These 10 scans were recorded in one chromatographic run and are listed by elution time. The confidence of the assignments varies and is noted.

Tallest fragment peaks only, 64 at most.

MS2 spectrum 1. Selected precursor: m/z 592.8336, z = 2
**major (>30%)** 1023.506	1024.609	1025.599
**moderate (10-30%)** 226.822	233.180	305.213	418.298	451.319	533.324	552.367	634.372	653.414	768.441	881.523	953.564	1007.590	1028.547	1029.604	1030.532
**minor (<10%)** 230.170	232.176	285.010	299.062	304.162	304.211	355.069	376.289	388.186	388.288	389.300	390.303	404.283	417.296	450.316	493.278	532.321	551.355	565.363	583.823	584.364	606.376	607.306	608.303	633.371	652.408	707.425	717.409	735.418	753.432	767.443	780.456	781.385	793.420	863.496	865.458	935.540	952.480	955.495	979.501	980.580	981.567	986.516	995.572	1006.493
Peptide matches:
1) (tmtpro)-VFTQTER [90%]
Monoisotopic mass: 1183.6522 Da | Bond coverage: 5 of 6 | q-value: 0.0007 | Source protein: Dihydrofolate reductase (folA, Q6MID1)
What each peak is: 305.21 = cleaved tag | 652.41 = b3 | 404.28 = b1 | 551.36 = b2 | 781.39 = y6 | 388.19 = y3-NH3 | 780.46 = b4 | 376.29 = a1 | 863.50 = b5-H2O | 583.82 = parent-H2O 2+ | 304.16 = y2

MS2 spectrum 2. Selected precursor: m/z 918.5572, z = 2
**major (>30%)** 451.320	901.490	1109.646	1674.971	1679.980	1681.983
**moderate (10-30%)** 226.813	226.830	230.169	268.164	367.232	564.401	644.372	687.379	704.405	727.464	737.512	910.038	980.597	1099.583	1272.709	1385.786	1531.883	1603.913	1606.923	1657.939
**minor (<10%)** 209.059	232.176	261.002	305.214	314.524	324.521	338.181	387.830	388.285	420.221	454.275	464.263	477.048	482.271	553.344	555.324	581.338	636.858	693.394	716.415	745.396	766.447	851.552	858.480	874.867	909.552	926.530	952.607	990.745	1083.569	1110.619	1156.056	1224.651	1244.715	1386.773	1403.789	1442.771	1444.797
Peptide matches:
1) (tmtpro)-K(tmtpro)NEEYLK(tmtpro) [99%]
Monoisotopic mass: 1835.0974 Da | Bond coverage: 6 of 6 | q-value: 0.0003 | Source protein: Tail-specific protease (prc, Q6MP94)
What each peak is: 1109.65 = b4 | 451.32 = y1 | 1385.79 = b6 | 1272.71 = b5 | 737.51 = b1 | 727.46 = y3 | 1099.58 = y6 | 910.04 = parent-NH3 2+ | 980.60 = b3 | 564.40 = y2 | 1244.72 = a5 | 305.21 = cleaved tag | 909.55 = parent-H2O 2+ | 636.86 = b5 2+ | 952.61 = a3 | 555.32 = b4 2+ | 851.55 = b2 | 693.39 = b6 2+

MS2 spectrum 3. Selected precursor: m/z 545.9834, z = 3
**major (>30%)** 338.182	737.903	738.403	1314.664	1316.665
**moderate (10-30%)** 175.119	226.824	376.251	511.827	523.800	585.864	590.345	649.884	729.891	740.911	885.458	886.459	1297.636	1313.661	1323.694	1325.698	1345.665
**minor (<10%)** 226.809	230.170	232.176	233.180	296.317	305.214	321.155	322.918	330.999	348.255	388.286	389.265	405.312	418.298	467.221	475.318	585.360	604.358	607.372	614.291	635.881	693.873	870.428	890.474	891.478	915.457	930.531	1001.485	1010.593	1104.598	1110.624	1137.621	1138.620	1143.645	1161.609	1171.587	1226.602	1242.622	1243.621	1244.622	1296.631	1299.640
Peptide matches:
1) (tmtpro)-AVDK(tmtpro)FEYR [99%]
Monoisotopic mass: 1634.9277 Da | Bond coverage: 7 of 7 | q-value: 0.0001 | Source protein: RNA polymerase sigma factor SigA (rpoD, Q6MR57)
What each peak is: 338.18 = y2 | 175.12 = y1 | 511.83 = b4 2+ | 649.88 = b6 2+ | 523.80 = y5 2+ | 590.35 = b3 | 376.25 = b1 | 321.16 = y2-NH3 | 585.36 = b5 2+ | 475.32 = b2 | 305.21 = cleaved tag | 348.26 = a1 | 614.29 = y4 | 467.22 = y3 | 1161.61 = y6

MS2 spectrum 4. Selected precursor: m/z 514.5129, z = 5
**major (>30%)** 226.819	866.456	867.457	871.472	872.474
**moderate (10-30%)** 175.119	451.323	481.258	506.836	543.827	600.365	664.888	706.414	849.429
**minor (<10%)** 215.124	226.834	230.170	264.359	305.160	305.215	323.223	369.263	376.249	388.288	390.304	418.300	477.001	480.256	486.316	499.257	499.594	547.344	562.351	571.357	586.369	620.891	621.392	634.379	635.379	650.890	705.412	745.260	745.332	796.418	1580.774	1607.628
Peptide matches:
1) (tmtpro)-K(tmtpro)YEGLEVEK(tmtpro)EK(tmtpro) [99%]
Monoisotopic mass: 2567.5317 Da | Bond coverage: 7 of 10 | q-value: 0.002 | Source protein: Trigger factor (tig, Q6MH01)
What each peak is: 543.83 = b4 2+ | 664.89 = b6 2+ | 451.32 = y1 | 600.37 = b5 2+ | 506.84 = y3 2+ | 571.36 = y4 2+ | 305.22 = cleaved tag | 562.35 = y2-H2O | 705.41 = b7-H2O 2+ | 620.89 = y5 2+ | 369.26 = b1 2+

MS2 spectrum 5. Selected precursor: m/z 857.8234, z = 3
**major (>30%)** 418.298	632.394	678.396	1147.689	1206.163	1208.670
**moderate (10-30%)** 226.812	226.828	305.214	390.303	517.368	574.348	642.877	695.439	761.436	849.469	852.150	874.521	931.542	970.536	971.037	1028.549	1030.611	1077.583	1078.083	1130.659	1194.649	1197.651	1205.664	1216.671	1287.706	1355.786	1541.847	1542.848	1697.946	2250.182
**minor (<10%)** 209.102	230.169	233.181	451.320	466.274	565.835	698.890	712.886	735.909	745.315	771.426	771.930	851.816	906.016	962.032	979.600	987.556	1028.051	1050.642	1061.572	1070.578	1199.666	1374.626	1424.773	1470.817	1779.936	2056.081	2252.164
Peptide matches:
1) (tmtpro)-IVDELGVADAHPAGARPFK(tmtpro) [99%]
Monoisotopic mass: 2570.4466 Da | Bond coverage: 15 of 18 | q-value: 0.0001 | Source protein: 2-methylcitrate dehydratase (Bd2500, Q6MKA6)
What each peak is: 1147.69 = y8 | 678.40 = y10 2+ | 418.30 = b1 | 632.39 = b3 | 1216.67 = b9 | 761.44 = b4 | 1078.08 = y18 2+ isotope | 931.54 = b6 | 874.52 = b5 | 971.04 = y16 2+ isotope | 574.35 = y8 2+ | 517.37 = b2 | 695.44 = y3 | 390.30 = a1 | 1355.79 = y10 | 1287.71 = b10 | 642.88 = y9 2+ | 305.21 = cleaved tag | 1542.85 = y12 isotope | 1541.85 = y12 | 1077.58 = y18 2+ | 1028.55 = y17 2+ isotope | 852.15 = parent-NH3 3+ | 970.54 = y16 2+ | 849.47 = y14 2+ | 1697.95 = y14 | 1030.61 = b7 | 1130.66 = y8-NH3 | 906.02 = y15 2+ | 1424.77 = b11 | 771.93 = y12 2+ isotope | 962.03 = y16-NH3 2+ | 712.89 = b11 2+ | 1470.82 = y11 | 451.32 = y1 | 979.60 = y6 | 735.91 = y11 2+ | 851.82 = parent-H2O 3+ | 1028.05 = y17 2+ | 771.43 = y12 2+ | 565.84 = y8-NH3 2+ | 209.10 = internal-AH | 1050.64 = y7

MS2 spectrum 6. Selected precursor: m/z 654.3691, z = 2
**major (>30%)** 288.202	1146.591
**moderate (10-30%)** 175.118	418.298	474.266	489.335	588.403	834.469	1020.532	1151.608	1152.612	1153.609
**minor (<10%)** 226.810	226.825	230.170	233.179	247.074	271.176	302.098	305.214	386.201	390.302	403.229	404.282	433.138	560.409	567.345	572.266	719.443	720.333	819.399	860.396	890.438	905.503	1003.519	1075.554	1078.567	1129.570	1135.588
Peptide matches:
1) (tmtpro)-LAVMDADLR [99%]
Monoisotopic mass: 1306.7240 Da | Bond coverage: 8 of 8 | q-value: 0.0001 | Source protein: Uncharacterized protein (Bd0498, Q6MQH0)
What each peak is: 288.20 = y2 | 1020.53 = b7 | 474.27 = y4 | 588.40 = b3 | 418.30 = b1 | 834.47 = b5 | 489.34 = b2 | 175.12 = y1 | 890.44 = y8 | 271.18 = y2-NH3 | 390.30 = a1 | 305.21 = cleaved tag | 719.44 = b4 | 720.33 = y6 | 819.40 = y7 | 905.50 = b6 | 433.14 = internal-MDAD | 386.20 = y3-NH3 | 560.41 = a3 | 247.07 = internal-MD | 403.23 = y3 | 572.27 = y5-NH3 | 302.10 = internal-DAD

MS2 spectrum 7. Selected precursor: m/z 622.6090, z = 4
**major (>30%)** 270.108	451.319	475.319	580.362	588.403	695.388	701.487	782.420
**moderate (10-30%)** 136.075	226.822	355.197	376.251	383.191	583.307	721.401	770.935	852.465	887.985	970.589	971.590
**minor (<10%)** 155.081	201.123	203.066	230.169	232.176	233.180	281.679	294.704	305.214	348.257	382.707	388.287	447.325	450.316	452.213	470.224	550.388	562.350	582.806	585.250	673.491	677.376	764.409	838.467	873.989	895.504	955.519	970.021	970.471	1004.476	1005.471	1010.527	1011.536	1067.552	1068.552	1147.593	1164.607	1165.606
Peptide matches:
1) (tmtpro)-DIIIDRPQADVYAYVK(tmtpro) [90%]
Monoisotopic mass: 2486.4030 Da | Bond coverage: 6 of 15 | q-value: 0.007 | Source protein: Polyketide cyclase (Bd3652, Q6MHA0)
What each peak is: 451.32 = y1 | 721.40 = b10 2+ | 136.08 = imm Y | 770.94 = b11 2+ | 887.99 = b13 2+ | 852.47 = b12 2+ | 550.39 = y2 | 305.21 = cleaved tag
Likely co-fragmented peptide: (tmtpro)-AVLLPGDLSDEK(tmtpro) (3+), giving 475.32 = b2 | 580.36 = y2 | 588.40 = b3 | 695.39 = y3 | 701.49 = b4 | 782.42 = y4 | 895.50 = y5 | 970.59 = b7 | 1010.53 = y6 | 1067.55 = y7 | 1164.61 = y8

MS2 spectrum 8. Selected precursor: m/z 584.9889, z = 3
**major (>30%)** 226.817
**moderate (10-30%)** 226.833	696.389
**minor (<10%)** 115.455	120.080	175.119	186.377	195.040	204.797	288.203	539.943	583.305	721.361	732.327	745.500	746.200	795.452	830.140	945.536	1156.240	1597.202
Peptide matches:
1) (tmtpro)-YDLVLLDVDMPR [45%]
2) (tmtpro)-YDLVILDVDMPR [45%]
Leucine and isoleucine cannot be told apart here.
What each peak is, assuming the first: 696.39 = b3 | 583.31 = b2 | 795.45 = b4 | 175.12 = y1 | 732.33 = y6

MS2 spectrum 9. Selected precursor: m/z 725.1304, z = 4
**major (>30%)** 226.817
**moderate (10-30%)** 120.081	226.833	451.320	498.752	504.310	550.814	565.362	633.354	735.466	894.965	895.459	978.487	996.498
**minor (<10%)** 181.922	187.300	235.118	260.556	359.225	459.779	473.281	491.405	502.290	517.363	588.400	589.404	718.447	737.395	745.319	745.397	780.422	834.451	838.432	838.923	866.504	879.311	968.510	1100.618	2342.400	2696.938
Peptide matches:
1) (tmtpro)-AQEFDTILSDIEMPHMNGLK(tmtpro) [99%]
Monoisotopic mass: 2896.4960 Da | Bond coverage: 13 of 19 | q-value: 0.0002 | Source protein: Two-component response regulator (Bd0299, Q6MR02)
What each peak is: 633.35 = b3 | 550.81 = y7 2+ | 895.46 = b5 | 978.49 = b6-H2O | 451.32 = y1 | 120.08 = imm F | 996.50 = b6 | 735.47 = y4 | 504.31 = b2 | 894.97 = y13 2+ | 780.42 = b4 | 1100.62 = y7 | 866.50 = y5 | 718.45 = y4-NH3 | 502.29 = y6 2+ | 737.40 = y10 2+ | 235.12 = internal-PH | 838.43 = y12 2+

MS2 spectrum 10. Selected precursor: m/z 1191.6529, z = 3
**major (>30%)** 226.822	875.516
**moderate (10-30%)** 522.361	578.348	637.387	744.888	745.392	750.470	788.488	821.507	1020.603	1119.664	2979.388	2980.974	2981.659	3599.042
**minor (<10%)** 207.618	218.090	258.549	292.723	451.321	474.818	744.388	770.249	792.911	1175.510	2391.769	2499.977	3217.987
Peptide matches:
1) (tmtpro)-TATPLSPNSANELGAGIVNAEAAVQAAIDAK(tmtpro) [90%]
Monoisotopic mass: 3571.9343 Da | Bond coverage: 10 of 30 | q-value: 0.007 | Source protein: Serine protease, subtilase family (Bd2269, Q6MKV8)
What each peak is: 875.52 = b6 | 578.35 = b3 | 637.39 = y3 | 788.49 = b5 | 522.36 = y2 | 1020.60 = y7 | 750.47 = y4 | 821.51 = y5 | 1119.66 = y8 | 451.32 = y1

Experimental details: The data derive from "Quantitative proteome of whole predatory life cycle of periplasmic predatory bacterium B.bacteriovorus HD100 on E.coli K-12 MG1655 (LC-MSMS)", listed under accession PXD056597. The sample comes from Bdellovibrio bacteriovorus HD100. Experimental condition: strain: HD100 and K-12 MG1655; material: cell pellet; genotype: wild type; medium: Ca/HEPES buffer. Enzyme used for proteolysis: trypsin. Instrument used: Orbitrap Fusion Lumos.